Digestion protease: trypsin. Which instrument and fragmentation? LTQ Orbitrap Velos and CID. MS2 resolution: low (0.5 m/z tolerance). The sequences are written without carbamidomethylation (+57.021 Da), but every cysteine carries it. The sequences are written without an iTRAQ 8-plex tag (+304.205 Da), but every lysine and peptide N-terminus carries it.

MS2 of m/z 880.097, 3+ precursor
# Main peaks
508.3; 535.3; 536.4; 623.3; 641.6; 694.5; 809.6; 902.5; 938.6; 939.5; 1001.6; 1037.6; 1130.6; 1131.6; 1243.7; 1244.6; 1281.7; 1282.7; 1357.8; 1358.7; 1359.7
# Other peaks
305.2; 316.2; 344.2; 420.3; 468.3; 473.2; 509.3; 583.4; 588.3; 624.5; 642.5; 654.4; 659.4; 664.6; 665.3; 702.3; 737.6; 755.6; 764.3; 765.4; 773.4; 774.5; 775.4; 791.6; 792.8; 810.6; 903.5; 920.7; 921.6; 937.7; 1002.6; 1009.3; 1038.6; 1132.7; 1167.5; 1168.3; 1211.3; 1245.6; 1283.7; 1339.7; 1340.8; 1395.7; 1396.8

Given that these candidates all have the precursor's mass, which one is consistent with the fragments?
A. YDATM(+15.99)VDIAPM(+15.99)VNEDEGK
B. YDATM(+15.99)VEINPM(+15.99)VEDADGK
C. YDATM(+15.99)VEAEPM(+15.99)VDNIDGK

Best fit: B
Ion types: b and y; matched: 7 for A, 18 for B and 10 for C.

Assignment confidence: 99%
Annotated peaks: 508.3 = y(2); 623.3 = y(3); 694.5 = y(4); 809.6 = y(5); 938.6 = y(6); 1037.6 = y(7); 1281.7 = y(9); 641.6 = y(9)(2+); 1395.7 = y(10); 468.3 = b(1); 583.4 = b(2); 654.4 = b(3); 902.5 = b(5); 1001.6 = b(6); 1130.6 = b(7); 1243.7 = b(8); 1357.8 = b(9); 791.6 = y(5)-18; 1339.7 = b(9)-18; 509.3 = y(2) 13C; 903.5 = b(5) 13C; 939.5 = y(6) 13C; 1002.6 = b(6) 13C; 1038.6 = y(7) 13C; 1131.6 = b(7) 13C; 1244.6 = b(8) 13C; 1282.7 = y(9) 13C; 1340.8 = b(9)-18 13C; 1358.7 = b(9) 13C; 1396.8 = y(10) 13C